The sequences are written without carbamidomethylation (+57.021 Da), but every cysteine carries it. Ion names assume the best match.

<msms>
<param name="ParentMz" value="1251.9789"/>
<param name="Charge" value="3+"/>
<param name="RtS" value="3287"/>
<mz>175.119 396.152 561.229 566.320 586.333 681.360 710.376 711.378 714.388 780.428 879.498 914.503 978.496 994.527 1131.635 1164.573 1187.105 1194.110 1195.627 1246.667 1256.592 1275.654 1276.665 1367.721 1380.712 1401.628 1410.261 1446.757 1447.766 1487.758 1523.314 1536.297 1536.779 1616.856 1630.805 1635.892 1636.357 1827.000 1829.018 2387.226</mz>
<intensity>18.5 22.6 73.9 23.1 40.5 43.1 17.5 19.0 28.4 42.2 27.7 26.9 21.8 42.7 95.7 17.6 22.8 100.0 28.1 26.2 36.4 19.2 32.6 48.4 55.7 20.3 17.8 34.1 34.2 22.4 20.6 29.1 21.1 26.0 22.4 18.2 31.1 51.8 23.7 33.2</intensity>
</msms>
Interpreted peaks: 1131.635 -> y10, 566.320 -> y10^2, 1246.667 -> y11, 1446.757 -> y13, 1616.856 -> y15, 1827.000 -> y17, 2387.226 -> y23, 1194.110 -> y23^2, 1275.654 -> y24^2, 1380.712 -> y26^2, 1487.758 -> y28^2, 681.360 -> b8, 780.428 -> b9, 879.498 -> b10, 994.527 -> b11, 1367.721 -> b14, 561.229 -> internal PGGSFD, 1447.766 -> y13+i
Top candidate: VAGGPLGEVVDPLYPGGSFDPLGLAEDPEAFAELKVK - 90%
Modifications: none
Molecular formula: C173H265N39O54
Calculated monoisotopic mass: 3752.9189 Da
Bonds covered: 11 of 36
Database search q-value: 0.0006
Residues the ladder does not order: V1-E8, P12-L13, P15-D20, P21-L22, G23-L24, A25-E26, P28-K37

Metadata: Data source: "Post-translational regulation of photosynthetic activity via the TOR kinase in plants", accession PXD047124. Species: Nicotiana benthamiana. Experimental condition: material: leaf; treatment: vehicle (DMSO). Protein cleavage by trypsin. MS2 spectra: HCD, acquired on Q Exactive.